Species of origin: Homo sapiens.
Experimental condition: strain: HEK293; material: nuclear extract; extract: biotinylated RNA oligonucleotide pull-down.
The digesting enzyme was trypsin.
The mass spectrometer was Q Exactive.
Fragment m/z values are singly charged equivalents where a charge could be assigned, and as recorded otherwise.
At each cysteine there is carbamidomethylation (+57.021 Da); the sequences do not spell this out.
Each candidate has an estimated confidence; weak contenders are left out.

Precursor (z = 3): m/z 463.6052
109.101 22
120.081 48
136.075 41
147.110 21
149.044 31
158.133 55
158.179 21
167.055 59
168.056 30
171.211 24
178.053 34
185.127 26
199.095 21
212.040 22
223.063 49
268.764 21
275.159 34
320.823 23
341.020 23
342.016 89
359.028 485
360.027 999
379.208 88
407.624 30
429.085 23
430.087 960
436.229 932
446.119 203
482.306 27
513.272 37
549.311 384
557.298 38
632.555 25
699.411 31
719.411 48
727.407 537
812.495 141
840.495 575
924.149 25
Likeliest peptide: IRGETLGLIGFGR - 99%
Modified residues: none
Chemical formula: C62H105N19O17
Calculated monoisotopic mass: 1387.7936 Da
Precursor mass error: +0.1 ppm
Cleavages seen: 6 of 12
Order taken from the database: I1-T5, F11-R13
Matched peaks: 436.229 -> y4, 840.495 -> b8, 727.407 -> b7, 549.311 -> y5, 812.495 -> a8, 379.208 -> y3, 120.081 -> Imm-F, 719.411 -> y7, 557.298 -> b5, 275.159 -> y5(2+), 699.411 -> a7